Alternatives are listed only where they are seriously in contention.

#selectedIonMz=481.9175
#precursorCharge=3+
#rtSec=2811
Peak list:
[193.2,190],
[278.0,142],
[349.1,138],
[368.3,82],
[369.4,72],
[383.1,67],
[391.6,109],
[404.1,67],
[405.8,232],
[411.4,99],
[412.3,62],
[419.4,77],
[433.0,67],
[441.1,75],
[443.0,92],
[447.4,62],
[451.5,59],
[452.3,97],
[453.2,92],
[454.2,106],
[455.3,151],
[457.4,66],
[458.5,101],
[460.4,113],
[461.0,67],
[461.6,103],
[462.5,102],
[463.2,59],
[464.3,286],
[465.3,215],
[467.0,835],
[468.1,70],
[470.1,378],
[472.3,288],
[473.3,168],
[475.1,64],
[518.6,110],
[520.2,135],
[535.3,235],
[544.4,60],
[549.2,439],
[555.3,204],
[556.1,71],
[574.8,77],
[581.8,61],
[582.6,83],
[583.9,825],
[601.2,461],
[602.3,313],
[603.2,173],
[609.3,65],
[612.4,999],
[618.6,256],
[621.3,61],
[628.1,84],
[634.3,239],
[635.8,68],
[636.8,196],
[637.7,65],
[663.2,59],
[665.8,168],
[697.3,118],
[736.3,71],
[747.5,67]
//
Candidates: unassigned

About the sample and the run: This sample is of Mus musculus origin. Proteins were proteolysed with trypsin. Which instrument and fragmentation? LTQ Orbitrap Elite and CID. Fragments were measured at unit resolution, so match them within 0.5 m/z.